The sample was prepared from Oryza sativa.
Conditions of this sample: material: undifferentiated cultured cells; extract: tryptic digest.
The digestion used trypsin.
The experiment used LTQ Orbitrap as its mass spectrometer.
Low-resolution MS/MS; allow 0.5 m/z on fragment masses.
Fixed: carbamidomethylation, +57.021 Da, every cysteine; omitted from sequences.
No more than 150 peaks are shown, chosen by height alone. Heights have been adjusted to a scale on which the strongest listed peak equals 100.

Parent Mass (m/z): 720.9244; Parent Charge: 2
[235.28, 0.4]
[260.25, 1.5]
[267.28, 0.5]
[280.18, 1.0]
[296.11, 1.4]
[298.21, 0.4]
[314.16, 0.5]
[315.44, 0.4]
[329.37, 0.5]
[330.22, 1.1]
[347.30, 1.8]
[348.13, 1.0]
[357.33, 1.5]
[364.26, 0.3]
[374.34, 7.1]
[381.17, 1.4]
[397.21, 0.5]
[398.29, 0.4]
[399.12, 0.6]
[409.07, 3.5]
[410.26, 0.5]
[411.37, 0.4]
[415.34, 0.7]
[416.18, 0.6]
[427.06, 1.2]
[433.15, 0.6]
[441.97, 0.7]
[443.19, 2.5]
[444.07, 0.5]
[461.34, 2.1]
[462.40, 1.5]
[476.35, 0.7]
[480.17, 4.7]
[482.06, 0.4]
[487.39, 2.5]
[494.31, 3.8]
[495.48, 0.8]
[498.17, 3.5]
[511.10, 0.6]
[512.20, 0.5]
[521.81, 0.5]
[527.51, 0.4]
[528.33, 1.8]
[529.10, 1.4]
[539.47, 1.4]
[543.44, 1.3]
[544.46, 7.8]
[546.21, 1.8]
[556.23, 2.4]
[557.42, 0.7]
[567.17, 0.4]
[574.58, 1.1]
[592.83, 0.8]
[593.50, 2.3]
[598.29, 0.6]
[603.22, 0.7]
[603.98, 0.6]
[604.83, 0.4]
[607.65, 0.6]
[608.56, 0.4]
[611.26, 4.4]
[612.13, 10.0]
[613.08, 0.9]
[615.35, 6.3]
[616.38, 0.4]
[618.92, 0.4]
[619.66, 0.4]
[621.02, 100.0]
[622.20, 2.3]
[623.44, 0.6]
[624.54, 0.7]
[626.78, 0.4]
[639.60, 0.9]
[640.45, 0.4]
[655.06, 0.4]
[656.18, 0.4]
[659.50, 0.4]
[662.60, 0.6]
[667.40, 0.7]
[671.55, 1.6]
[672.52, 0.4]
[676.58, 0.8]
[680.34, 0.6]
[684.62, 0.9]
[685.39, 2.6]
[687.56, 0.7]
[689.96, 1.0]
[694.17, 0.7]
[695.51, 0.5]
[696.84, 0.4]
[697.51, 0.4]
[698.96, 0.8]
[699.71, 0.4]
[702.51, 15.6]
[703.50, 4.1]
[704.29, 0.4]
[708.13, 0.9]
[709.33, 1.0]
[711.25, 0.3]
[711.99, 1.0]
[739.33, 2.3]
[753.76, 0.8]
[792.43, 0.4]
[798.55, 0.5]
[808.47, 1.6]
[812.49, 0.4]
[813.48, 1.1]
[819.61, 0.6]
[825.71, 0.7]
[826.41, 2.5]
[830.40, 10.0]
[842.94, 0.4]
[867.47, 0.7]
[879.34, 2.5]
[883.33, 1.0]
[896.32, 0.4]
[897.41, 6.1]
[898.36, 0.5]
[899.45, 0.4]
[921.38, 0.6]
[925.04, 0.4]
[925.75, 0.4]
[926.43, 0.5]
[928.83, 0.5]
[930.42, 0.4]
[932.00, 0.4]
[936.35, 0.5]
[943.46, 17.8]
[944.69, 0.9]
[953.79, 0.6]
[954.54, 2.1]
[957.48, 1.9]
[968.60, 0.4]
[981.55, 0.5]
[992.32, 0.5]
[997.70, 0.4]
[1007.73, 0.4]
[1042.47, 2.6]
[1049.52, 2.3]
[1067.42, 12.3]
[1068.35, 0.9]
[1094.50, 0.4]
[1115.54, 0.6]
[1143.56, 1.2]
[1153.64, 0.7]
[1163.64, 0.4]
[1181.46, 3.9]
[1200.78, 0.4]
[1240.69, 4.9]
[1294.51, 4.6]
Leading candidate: VTPTVLQSAGLNLK
Confidence in the match: 0.99
Formula: C64H113N17O20 | Theoretical neutral mass: 1439.8348 Da | Precursor error: -0.4 ppm | Protein: Phosphoenolpyruvate/phosphate translocator 1, chloroplastic (PPT1, Q69VR7) | Position in protein: 309-322 | Precursor neutral mass: 1439.834 Da
Identified fragments: 374.34: y(3), 487.39: y(4), 544.46: y(5), 615.35: y(6), 702.51: y(7), 830.40: y(8), 943.46: y(9), 1042.47: y(10), 1240.69: y(12), 621.02: y(12) 2+, 498.17: b(5), 611.26: b(6), 739.33: b(7), 826.41: b(8), 897.41: b(9), 954.54: b(10), 1067.42: b(11), 1181.46: b(12), 1294.51: b(13), 685.39: y(7)-NH3, 612.13: y(12)-H2O 2+, 480.17: b(5)-H2O, 879.34: b(9)-H2O, 1049.52: b(11)-H2O, 616.38: y(6) M+1, 703.50: y(7) M+1, 898.36: b(9) M+1, 1068.35: b(11) M+1